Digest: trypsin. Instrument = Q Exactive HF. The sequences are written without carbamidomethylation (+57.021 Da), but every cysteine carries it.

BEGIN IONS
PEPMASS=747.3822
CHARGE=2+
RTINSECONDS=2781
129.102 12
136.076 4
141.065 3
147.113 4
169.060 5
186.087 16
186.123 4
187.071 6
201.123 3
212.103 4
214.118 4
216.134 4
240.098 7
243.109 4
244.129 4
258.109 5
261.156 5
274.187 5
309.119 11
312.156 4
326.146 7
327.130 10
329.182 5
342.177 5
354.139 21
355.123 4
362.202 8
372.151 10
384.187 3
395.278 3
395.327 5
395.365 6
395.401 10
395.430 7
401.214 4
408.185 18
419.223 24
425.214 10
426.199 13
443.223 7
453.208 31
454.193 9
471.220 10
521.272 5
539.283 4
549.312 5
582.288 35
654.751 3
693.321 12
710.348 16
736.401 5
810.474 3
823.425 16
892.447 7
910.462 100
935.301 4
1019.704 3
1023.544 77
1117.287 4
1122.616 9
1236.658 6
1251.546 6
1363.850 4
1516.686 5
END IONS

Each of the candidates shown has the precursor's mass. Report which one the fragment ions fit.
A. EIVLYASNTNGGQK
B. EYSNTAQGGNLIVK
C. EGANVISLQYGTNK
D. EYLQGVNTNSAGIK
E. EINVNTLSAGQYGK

C. Per candidate, the matched b and y ions number 1 for A, 1 for B, 15 for C, 1 for D and 3 for E.

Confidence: high
Annotation: 129.102 is y1-H2O; 136.076 is immonium Y; 147.113 is y1; 169.060 is b2-H2O; 186.087 is internal AN; 186.123 is internal NV-CO; 187.071 is b2; 201.123 is internal IS; 214.118 is internal NV; 240.098 is b3-H2O; 243.109 is internal GAN; 244.129 is y2-NH3; 258.109 is b3; 261.156 is y2; 329.182 is internal SLQ; 342.177 is internal GANV; 354.139 is b4-H2O; 355.123 is b4-NH3; 362.202 is y3; 372.151 is b4; 401.214 is y4-H2O; 419.223 is y4; 443.223 is a5; 453.208 is b5-H2O; 454.193 is b5-NH3; 471.220 is b5; 582.288 is y5; 693.321 is y6-NH3; 710.348 is y6; 823.425 is y7; 892.447 is y8-H2O; 910.462 is y8; 1023.544 is y9; 1122.616 is y10; 1236.658 is y11